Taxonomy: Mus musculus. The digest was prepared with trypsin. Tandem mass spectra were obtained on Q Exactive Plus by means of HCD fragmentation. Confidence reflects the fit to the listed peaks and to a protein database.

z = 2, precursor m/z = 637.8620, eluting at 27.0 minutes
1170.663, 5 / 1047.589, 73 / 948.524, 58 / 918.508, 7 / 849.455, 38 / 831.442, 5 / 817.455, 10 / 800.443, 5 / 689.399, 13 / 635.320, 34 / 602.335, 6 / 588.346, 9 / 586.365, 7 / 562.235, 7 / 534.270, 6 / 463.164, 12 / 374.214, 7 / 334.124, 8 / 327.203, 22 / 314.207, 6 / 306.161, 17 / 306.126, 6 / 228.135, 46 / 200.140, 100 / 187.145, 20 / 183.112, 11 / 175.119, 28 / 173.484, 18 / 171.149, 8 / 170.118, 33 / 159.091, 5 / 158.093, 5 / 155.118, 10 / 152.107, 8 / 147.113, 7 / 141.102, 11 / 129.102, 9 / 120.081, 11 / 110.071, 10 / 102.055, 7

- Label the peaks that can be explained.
  175.12: y1+ | 306.16: y2+ | 534.27: y4+ | 635.32: y5+ | 849.46: y6+ | 948.52: y7+ | 1047.59: y8+ | 228.14: b2+ | 327.20: b3+ | 158.09: y1-NH3+ | 831.44: y6-H2O+ | 200.14: a2+ | 314.21: int VK(hib) | 102.06: imm E

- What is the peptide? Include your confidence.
  NIVVK(hib)TVEMR
Assignment confidence: 90%

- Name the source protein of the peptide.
  Glial fibrillary acidic protein (Gfap, P03995), residues 404 to 413.